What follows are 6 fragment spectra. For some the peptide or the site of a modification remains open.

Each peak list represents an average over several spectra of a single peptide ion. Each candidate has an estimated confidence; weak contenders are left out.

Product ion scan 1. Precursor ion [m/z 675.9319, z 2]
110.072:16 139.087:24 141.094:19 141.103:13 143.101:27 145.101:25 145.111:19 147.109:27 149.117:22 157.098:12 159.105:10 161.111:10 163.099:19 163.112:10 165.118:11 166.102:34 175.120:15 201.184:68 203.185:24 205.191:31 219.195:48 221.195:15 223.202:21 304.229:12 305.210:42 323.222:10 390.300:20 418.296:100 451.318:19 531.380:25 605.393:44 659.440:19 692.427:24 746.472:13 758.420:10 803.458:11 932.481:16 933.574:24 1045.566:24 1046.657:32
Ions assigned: 451.318 [y1+ +K[+304.2054]] | 605.393 [y3+ +PG] | 692.427 [y4+ +S] | 933.574 [y6+ +IQ] | 418.296 [b1+ +[+304.2054]-I] | 531.380 [b2+ +I] | 659.440 [b3+ +Q] | 746.472 [b4+ +S] | 803.458 [y5-NH3+] | 390.300 [a1+] | 305.210 [intact tag]
Match: [+304.2054]-IIQSPGK[+304.2054] [99%]
PTMs: an iTRAQ 8-plex tag on the N-terminus and an iTRAQ 8-plex tag on K7 | Intensity explained: 35% | Bonds covered: 5 of 6

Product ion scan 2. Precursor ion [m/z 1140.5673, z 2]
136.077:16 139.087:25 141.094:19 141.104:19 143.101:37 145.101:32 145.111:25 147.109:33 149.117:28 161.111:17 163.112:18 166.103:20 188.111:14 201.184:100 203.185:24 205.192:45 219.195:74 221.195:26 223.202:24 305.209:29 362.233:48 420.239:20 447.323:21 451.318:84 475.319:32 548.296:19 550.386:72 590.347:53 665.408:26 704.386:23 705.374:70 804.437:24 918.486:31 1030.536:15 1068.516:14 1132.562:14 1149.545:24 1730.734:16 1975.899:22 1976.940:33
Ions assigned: 451.318 [y1+ +K[+304.2054]] | 550.386 [y2+ +V] | 665.408 [y3+ +D] | 1030.536 [y6+ +SYD] | 362.233 [b1+ +[+304.2054]-G] | 475.319 [b2+ +L] | 590.347 [b3+ +N[+0.9840]] | 705.374 [b4+ +D] | 804.437 [b5+ +V] | 918.486 [b6+ +N] | 1149.545 [b8+ +C[+57.0215]A] | 1730.734 [b13+] | 447.323 [a2+] | 136.077 [immonium Y] | 305.209 [intact tag]
Match: [+304.2054]-GLN[+0.9840]DVNC[+57.0215]ATSYDDVK[+304.2054] [99%]
PTMs: an iTRAQ 8-plex tag on the N-terminus, deamidation on N3, carbamidomethylation on C7 and an iTRAQ 8-plex tag on K15 | Intensity explained: 44% | Bonds covered: 11 of 14

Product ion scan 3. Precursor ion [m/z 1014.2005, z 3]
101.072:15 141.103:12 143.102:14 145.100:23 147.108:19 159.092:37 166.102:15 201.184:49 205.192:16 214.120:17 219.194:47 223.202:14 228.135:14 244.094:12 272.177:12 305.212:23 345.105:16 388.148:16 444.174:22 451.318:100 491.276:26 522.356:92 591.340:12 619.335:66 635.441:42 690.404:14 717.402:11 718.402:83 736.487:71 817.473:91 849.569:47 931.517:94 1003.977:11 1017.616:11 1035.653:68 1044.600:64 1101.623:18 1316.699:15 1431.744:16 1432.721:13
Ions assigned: 451.318 [y1+ +K[+304.2054]] | 522.356 [y2+ +A] | 635.441 [y3+ +L] | 736.487 [y4+ +T] | 849.569 [y5+ +L] | 1035.653 [y6+ +W] | 491.276 [b2+ +[+304.2054]-GE] | 619.335 [b3+ +Q] | 718.402 [b4+ +V] | 817.473 [b5+ +V] | 931.517 [b6+ +N] | 1044.600 [b7+ +I] | 1101.623 [b8+ +G] | 1316.699 [b10+ +SQ] | 1431.744 [b11+ +D] | 591.340 [a3+] | 690.404 [a4+] | 214.120 [int. VN] | 228.135 [int. QV] | 244.094 [int. QD] | 345.105 [int. N[+0.9840]DN] | 388.148 [int. GSQD] | 444.174 [int. N[+0.9840]DNV] | 101.072 [immonium Q] | 159.092 [immonium W] | 305.212 [intact tag]
Match: [+304.2054]-GEQVVNIGSQDMN[+0.9840]DNVWLTLAK[+304.2054] [50%]; or [+304.2054]-GEQVVNIGSQDMNDN[+0.9840]VWLTLAK[+304.2054] [45%]
Too few site-determining ions to place the modification firmly.

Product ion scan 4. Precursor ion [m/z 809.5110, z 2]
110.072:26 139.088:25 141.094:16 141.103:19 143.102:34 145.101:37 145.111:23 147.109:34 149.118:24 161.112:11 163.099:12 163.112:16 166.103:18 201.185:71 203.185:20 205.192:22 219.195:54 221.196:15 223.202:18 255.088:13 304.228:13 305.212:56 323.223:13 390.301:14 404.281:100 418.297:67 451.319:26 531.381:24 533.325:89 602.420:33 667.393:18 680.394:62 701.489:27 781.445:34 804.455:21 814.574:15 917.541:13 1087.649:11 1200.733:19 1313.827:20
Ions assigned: 451.319 [y1+ +K[+304.2054]] | 667.393 [y3+ +SE] | 804.455 [y4+ +H] | 917.541 [y5+ +I] | 1087.649 [y7+ +AV] | 1200.733 [y8+ +I] | 418.297 [b1+ +[+304.2054]-I] | 531.381 [b2+ +I] | 602.420 [b3+ +A] | 701.489 [b4+ +V] | 814.574 [b5+ +I] | 390.301 [a1+] | 110.072 [immonium H] | 305.212 [intact tag]
Match: [+304.2054]-IIAVIHSEK[+304.2054] [99%]
PTMs: an iTRAQ 8-plex tag on the N-terminus and an iTRAQ 8-plex tag on K9 | Intensity explained: 31% | Bonds covered: 7 of 8

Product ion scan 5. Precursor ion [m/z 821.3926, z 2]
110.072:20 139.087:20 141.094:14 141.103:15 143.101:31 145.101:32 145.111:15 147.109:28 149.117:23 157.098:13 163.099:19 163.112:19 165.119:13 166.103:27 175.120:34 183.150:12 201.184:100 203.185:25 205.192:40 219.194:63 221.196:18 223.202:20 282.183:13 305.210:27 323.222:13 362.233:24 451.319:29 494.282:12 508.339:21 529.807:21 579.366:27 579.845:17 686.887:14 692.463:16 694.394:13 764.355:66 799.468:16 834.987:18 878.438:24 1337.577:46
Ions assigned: 175.120 [y1+ +R] | 764.355 [y6+] | 362.233 [b1+ +[+304.2054]-G] | 878.438 [b6+] | 494.282 [a2+] | 305.210 [intact tag]
Match: [+304.2054]-GC[+57.0215]GALDWGMQSR [90%]
PTMs: an iTRAQ 8-plex tag on the N-terminus and carbamidomethylation on C2 | Intensity explained: 18% | Bonds covered: 3 of 11

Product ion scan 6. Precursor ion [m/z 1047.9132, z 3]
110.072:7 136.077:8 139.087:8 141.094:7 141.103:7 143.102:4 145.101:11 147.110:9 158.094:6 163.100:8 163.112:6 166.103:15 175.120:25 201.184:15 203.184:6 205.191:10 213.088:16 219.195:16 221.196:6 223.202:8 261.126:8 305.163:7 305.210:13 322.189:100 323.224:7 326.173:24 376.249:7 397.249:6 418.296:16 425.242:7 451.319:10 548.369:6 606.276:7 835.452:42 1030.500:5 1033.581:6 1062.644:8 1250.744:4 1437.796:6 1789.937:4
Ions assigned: 451.319 [y1+ +K[+304.2054]] | 1062.644 [y8+] | 1250.744 [y10+ +TS] | 376.249 [b1+ +[+304.2054]-A] | 835.452 [y6-NH3+] | 136.077 [immonium Y] | 305.210 [intact tag]
Match: [+304.2054]-AAVEQATIN[+0.9840]LQYANVTSPITGVSGK[+304.2054] [35%]; or [+304.2054]-AAVEQATINLQYAN[+0.9840]VTSPITGVSGK[+304.2054] [25%]
Too few site-determining ions to place the modification firmly.

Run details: The sample was obtained from Escherichia coli. Tandem mass spectra were obtained by HCD.